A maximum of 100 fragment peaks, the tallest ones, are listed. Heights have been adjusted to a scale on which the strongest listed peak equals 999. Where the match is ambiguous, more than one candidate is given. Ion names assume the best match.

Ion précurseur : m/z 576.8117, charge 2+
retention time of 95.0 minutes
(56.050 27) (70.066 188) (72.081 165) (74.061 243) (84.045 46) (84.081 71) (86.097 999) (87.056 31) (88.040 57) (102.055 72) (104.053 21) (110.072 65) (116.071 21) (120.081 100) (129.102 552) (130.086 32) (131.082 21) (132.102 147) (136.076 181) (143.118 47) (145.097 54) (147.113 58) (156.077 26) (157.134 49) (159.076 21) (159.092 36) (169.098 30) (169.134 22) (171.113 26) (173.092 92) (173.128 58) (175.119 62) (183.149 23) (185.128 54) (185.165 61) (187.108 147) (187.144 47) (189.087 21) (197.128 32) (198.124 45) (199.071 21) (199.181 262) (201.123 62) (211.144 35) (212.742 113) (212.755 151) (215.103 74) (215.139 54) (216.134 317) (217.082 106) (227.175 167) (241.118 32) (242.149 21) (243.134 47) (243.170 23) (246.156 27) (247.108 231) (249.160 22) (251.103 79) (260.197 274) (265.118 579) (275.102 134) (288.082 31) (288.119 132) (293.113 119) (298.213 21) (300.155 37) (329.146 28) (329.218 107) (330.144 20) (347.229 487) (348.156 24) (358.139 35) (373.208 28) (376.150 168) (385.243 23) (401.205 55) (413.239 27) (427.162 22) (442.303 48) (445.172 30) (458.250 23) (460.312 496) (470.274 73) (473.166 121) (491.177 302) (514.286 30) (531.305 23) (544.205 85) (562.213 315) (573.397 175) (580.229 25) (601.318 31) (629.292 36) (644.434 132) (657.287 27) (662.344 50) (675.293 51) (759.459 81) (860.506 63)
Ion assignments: y1 = 132.10 | y2 = 260.20 | y3 = 347.23 | y4 = 460.31 | y5 = 573.40 | y6 = 644.43 | y7 = 759.46 | y8 = 860.51 | b2 = 293.11 | b5 = 580.23 | y2-NH3 = 243.17 | y3-H2O = 329.22 | y4-H2O = 442.30 | b2-H2O = 275.10 | b3-H2O = 376.15 | b4-H2O = 491.18 | b5-H2O = 562.21 | b6-H2O = 675.29 | a1 = 102.06 | a2 = 265.12 | int. AI-CO = 157.13 | int. LS-CO = 173.13 | int. AI = 185.13 | int. TD-CO = 189.09 | int. SK-H2O = 198.12 | int. TD-H2O = 199.07 | int. IL-CO = 199.18 | int. LS = 201.12 | int. SK = 216.13 | int. TD = 217.08 | int. IL = 227.18 | int. TDA = 288.12 | int. AIL = 298.21 | int. DAI = 300.16 | int. AILS = 385.24 | int. TDAI = 401.21 | int. DAIL = 413.24 | immonium T = 74.06 | immonium E-H2O = 84.05 | immonium K-NH3 = 84.08 | immonium L/I = 86.10 | immonium D = 88.04 | immonium Y = 136.08
Peptide candidates: {"EYTDAILSKL": "99%"}
Modified residues: none
Formula: C52H85N11O18
Calculated monoisotopic mass: 1151.6074 Da
Mass error: +1.3 ppm
Explained intensity: 65%
Bond coverage: 8 of 9
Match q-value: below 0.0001
Taxon: Cryptococcus neoformans
Stretches of unproven order: E1-Y2

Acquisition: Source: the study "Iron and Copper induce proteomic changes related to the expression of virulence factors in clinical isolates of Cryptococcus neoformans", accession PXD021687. Taxon: Cryptococcus neoformans VNI. The study asks how combined iron and copper exposure changes the cytoplasmic proteome of two clinical isolates of Cryptococcus neoformans var. grubii VNI with high and low pathogenicity. Each isolate was grown in minimal medium with or without 50 µM iron plus 500 µM copper, in four biological replicates, and the conditions were compared by label-free quantitative proteomics. Cleavage enzyme: trypsin. Instrument = Q Exactive HF.